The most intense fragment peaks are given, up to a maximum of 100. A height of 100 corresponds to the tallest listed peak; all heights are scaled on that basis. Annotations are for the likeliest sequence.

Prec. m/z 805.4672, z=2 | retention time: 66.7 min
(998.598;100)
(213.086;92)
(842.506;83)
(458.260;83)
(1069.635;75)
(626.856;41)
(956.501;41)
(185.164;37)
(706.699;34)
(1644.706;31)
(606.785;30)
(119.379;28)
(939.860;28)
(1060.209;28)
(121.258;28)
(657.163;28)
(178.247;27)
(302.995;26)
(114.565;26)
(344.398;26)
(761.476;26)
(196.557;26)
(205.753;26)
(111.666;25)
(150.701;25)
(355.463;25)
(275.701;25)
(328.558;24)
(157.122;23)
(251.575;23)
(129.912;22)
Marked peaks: y_7 at 842.506, y_9 +GV at 998.598, y_10 +A at 1069.635, a_2 at 185.164
What it could be:
1. VLEQAAGVLSKPELR, 0.60
Precursor neutral mass: 1608.920 Da

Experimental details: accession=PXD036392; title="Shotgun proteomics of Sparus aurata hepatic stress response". The material is from Sparus aurata. Sample details: material: liver; trial: overcrowding; time: 54 days. Digested with trypsin. Instrument = Q Exactive.